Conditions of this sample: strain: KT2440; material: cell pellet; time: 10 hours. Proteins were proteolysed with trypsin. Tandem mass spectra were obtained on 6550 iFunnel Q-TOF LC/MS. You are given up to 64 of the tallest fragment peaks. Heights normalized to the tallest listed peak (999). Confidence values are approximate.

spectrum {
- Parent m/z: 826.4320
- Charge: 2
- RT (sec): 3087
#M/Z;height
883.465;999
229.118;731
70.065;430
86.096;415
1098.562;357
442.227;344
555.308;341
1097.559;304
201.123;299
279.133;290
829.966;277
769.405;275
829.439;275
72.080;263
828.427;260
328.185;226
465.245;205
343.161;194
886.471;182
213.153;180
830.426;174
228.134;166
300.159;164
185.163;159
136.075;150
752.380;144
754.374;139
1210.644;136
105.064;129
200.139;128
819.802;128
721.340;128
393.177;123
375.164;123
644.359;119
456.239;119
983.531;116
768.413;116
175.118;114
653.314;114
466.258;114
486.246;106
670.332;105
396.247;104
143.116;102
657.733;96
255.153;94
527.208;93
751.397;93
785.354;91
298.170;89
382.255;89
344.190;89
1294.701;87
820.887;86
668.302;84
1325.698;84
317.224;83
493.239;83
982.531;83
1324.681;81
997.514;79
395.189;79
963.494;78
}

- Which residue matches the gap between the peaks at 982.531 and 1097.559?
  A residue mass of 115.027, that of aspartate (D), matches the observed gap of 115.028.

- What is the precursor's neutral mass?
  1650.849 Da, obtained as 2 × (m/z − 1.00728).

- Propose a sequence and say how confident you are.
  DLVNLDVPSITFYR
Estimated probability: 99%

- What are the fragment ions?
  70.065,imm. P
72.080,imm. V
86.096,imm. L/I
136.075,imm. Y
175.118,y1
200.139,internal-NL-28
201.123,a2
228.134,internal-NL
229.118,b2
328.185,b3
343.161,internal-NLD
442.227,b4
555.308,b5
653.314,b6-17
670.332,b6
751.397,b7-18
752.380,b7-17
769.405,b7
883.465,y7
982.531,y8
1097.559,y9
1098.562,y9+i
1210.644,y10
1324.681,y11

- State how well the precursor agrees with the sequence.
  -7.4 ppm, based on a calculated m/z of 826.4381.

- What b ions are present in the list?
  b2, b3, b4, b5, b6 and b7.

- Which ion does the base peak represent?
  m/z 883.465 is identified as y7, representing the last 7 residues (PSITFYR), charge 1+.